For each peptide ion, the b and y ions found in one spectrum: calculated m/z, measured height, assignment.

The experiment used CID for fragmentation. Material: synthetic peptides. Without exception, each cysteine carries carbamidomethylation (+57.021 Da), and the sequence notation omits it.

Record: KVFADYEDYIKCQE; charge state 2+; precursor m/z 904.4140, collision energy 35
276.12 15 y2
375.24 23 b3
427.21 2 b7²⁺
436.15 227 y3
446.28 45 b4
478.21 3 y7²⁺
561.30 216 b5
564.24 539 y4
566.25 9 b9²⁺
624.27 8 y9²⁺
677.33 186 y5
717.30 17 y11²⁺
724.37 102 b6
766.86 144 b12²⁺
790.83 18 y12²⁺
830.89 452 b13²⁺
840.37 502 y13²⁺
840.39 502 y6
853.41 184 b7
955.42 203 y7
968.44 474 b8
1084.46 146 y8
1131.50 280 b9
1244.58 999 b10
1247.52 402 y9
1362.55 137 y10
1372.68 361 b11
1433.59 139 y11
1532.71 72 b12
1580.66 229 y12
1660.77 1 b13
1679.73 55 y13

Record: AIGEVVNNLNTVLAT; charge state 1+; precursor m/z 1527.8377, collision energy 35
470.26 11 b5
504.30 2 y5
569.33 11 b6
618.35 3 y6
683.37 27 b7
731.43 2 y7
797.42 58 b8
845.47 15 y8
910.50 177 b9
959.52 57 y9
1024.54 131 b10
1058.58 28 y10
1125.59 225 b11
1157.65 7 y11
1224.66 706 b12
1286.70 12 y12
1337.74 470 b13
1343.72 42 y13
1408.78 999 b14
1456.80 8 y14

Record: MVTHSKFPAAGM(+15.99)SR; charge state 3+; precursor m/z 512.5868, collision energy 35
175.12 19 y1
205.10 15 y3²⁺
231.12 140 b2
233.61 10 y4²⁺
235.12 4 b4²⁺
262.15 28 y2
269.13 8 y5²⁺
304.64 17 y6²⁺
332.16 71 b3
342.68 20 b6²⁺
353.17 798 y7²⁺
409.19 30 y3
416.21 260 b7²⁺
426.71 359 y8²⁺
464.74 178 b8²⁺
466.21 329 y4
469.22 175 b4
490.75 85 y9²⁺
500.26 328 b9²⁺
534.27 250 y10²⁺
535.78 226 b10²⁺
537.24 561 y5
556.25 52 b5
564.29 22 b11²⁺
602.80 236 y11²⁺
608.28 295 y6
637.80 38 b12²⁺
653.32 999 y12²⁺
681.32 33 b13²⁺
684.35 194 b6
702.86 147 y13²⁺
705.33 416 y7
831.42 280 b7
852.40 51 y8
928.47 4 b8
980.50 13 y9
999.51 11 b9
1067.53 13 y10
1070.55 3 b10
1127.57 1 b11
1274.60 2 b12

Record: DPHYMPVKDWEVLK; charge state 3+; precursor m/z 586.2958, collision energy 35
175.58 34 b3²⁺
180.14 6 y3²⁺
213.09 58 b2
260.20 52 y2
322.63 19 b5²⁺
350.15 85 b3
359.27 162 y3
371.15 25 b6²⁺
395.21 46 y6²⁺
420.69 23 b7²⁺
459.26 242 y7²⁺
484.74 149 b8²⁺
488.31 137 y4
508.79 18 y8²⁺
513.21 64 b4
542.25 697 b9²⁺
557.32 386 y9²⁺
622.84 129 y10²⁺
635.29 23 b10²⁺
644.25 167 b5
674.39 236 y5
699.81 213 b11²⁺
704.37 997 y11²⁺
741.30 60 b6
749.35 162 b12²⁺
772.90 999 y12²⁺
789.41 541 y6
821.43 27 y13²⁺
840.37 176 b7
917.51 185 y7
968.47 67 b8
1016.58 12 y8
1083.49 9 b9
1113.63 53 y9
1244.67 16 y10

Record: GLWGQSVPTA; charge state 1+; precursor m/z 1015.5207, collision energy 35
288.16 7 y3
357.19 12 b3
387.22 11 y4
414.21 10 b4
474.26 2 y5
542.27 60 b5
602.31 7 y6
629.30 29 b6
659.34 22 y7
728.37 999 b7
825.43 10 b8
845.42 34 y8
926.47 111 b9
958.50 2 y9